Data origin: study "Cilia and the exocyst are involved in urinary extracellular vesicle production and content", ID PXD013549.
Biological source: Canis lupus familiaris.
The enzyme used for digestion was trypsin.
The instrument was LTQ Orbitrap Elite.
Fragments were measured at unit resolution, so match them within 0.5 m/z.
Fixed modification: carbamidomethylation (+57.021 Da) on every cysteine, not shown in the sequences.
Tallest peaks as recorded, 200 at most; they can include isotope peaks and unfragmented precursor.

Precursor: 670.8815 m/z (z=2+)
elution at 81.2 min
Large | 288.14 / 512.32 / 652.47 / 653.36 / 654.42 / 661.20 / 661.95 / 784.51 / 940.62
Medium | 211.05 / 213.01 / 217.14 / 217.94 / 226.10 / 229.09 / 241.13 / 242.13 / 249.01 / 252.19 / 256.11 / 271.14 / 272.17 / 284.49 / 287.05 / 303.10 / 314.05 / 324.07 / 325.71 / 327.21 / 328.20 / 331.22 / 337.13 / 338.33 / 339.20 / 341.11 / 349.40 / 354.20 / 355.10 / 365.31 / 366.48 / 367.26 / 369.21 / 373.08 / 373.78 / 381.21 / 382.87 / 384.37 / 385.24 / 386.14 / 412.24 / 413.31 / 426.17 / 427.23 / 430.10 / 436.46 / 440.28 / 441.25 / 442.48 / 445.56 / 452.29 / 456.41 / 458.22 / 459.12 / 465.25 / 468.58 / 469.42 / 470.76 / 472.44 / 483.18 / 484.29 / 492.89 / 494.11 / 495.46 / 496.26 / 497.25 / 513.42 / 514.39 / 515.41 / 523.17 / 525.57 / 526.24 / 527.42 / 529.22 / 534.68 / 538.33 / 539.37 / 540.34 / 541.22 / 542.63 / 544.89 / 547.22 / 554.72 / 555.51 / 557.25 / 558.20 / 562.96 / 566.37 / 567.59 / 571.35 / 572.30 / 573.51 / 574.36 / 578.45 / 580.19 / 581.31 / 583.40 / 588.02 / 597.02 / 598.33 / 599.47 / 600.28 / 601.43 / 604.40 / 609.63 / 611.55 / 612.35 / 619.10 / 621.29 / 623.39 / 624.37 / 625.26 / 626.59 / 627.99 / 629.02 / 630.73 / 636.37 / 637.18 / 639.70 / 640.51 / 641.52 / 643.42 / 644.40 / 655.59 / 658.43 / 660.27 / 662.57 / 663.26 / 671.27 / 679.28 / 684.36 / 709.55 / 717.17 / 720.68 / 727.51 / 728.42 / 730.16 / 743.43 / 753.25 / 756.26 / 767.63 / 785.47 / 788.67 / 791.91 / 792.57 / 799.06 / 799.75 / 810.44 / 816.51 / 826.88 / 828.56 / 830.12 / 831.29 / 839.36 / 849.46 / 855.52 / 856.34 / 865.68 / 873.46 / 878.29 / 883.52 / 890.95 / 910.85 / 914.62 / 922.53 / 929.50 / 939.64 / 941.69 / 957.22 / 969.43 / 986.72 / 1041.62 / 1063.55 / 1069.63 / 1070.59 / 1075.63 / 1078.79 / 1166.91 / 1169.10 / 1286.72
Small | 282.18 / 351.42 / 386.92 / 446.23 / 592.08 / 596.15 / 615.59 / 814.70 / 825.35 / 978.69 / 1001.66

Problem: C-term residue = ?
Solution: Residue: arginine (R).

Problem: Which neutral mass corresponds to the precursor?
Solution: (m/z − 1.00728) × 2 = 1339.748 Da.

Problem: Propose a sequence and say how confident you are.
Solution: SEALGVGDVKLPR (high)

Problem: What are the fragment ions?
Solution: b2 at 217.14; y2 at 272.17; b3 at 288.14; y3-H2O at 367.26; b5-H2O at 440.28; b5 at 458.22; y4 at 513.42; b6 at 557.25; b6 M+1 at 558.20; prec-H2O²⁺ at 661.95; y6 at 727.51; y6 M+1 at 728.42; y7 at 784.51; y7 M+1 at 785.47; b9-H2O at 810.44; b9 at 828.56; y8 at 883.52; y9-H2O at 922.53; y9 at 940.62; y9 M+1 at 941.69; b11 at 1069.63; b11 M+1 at 1070.59

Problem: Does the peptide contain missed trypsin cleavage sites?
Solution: No cut occurred after K10, so the count is 1.